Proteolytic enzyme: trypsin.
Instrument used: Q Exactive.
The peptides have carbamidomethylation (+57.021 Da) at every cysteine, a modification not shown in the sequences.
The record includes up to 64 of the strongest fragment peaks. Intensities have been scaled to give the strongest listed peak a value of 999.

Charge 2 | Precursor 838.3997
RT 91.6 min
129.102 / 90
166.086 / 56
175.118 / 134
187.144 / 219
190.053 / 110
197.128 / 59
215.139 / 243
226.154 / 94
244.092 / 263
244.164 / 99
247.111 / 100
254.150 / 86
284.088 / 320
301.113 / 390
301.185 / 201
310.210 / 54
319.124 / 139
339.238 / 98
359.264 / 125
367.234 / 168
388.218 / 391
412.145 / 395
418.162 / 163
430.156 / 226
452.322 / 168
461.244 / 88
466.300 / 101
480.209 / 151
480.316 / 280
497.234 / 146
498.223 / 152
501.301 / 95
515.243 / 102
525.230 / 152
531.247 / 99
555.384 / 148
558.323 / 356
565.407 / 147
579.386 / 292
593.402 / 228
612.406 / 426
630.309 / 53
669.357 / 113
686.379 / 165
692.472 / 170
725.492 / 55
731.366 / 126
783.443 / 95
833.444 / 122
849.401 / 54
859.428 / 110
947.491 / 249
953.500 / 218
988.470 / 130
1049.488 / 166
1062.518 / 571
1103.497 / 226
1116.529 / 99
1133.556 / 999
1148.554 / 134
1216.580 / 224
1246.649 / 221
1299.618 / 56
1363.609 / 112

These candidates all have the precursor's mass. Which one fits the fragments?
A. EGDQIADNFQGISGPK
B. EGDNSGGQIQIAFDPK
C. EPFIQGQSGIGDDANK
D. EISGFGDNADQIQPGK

Candidate A. Counting the matched b and y ions gives 12 for A, 1 for B, 1 for C and 1 for D.

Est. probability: 0.99
Assignments:
- 129.102: y1-H2O
- 226.154: y2-H2O
- 244.092: DQ internal
- 244.164: y2
- 284.088: b3-H2O
- 301.113: GDQ internal
- 301.185: y3
- 388.218: y4
- 412.145: b4-H2O
- 430.156: b4
- 501.301: y5
- 525.230: b5-H2O
- 558.323: y6
- 669.357: y7-NH3
- 686.379: y7
- 833.444: y8
- 947.491: y9
- 1062.518: y10
- 1116.529: y11-NH3
- 1133.556: y11
- 1246.649: y12
Likely interfering peptide: TLVM[+15.9949]LDEQGEQLER, charge 2, m/z 838.91; its peaks: y1 175.118, b2 215.139, b4 461.244, y6 731.366, y7 859.428, y8 988.470, y9 1103.497, y10 1216.580, y11 1363.609